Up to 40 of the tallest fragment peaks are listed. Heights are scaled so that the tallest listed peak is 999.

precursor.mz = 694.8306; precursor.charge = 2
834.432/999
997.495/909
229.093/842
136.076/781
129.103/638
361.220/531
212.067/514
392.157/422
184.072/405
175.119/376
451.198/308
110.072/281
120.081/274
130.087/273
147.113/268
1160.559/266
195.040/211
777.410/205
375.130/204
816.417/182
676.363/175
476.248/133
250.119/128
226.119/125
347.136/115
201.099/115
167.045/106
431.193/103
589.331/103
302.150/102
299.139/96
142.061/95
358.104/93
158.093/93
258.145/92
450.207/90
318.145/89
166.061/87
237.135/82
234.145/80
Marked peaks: y1 +R 175.119; y3 +SV 361.220; y4 +D 476.248; y5 +I 589.331; y6 +S 676.363; y7 +T 777.410; y8 +G 834.432; y9 +Y 997.495; y10 +Y 1160.559; b2 +NN 229.093; b3 +Y 392.157; y1-NH3 158.093; y8-H2O 816.417; b2-NH3 212.067; b3-NH3 375.130; a2 201.099; imm(Y) 136.076
Best match: NNYYGTSIDSVR
Estimated confidence: 0.99
Other possibilities: n/a
PTMs: none; Formula: C59H89N17O22; Monoisotopic mass: 1387.6368 Da; Bonds covered: 9 of 11; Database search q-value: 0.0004; Taxon: Mus musculus; Stretches of unproven order: S10-V11

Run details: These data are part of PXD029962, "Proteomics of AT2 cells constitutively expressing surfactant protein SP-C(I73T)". Sample organism: Mus musculus. The sample: strain: C57BL/6J; material: isolated lung alveolar type 2 cells; genotype: wild type (WT/CreERT). Proteins were digested with trypsin. The mass spectrometer used was Q Exactive HF, with HCD as the fragmentation method.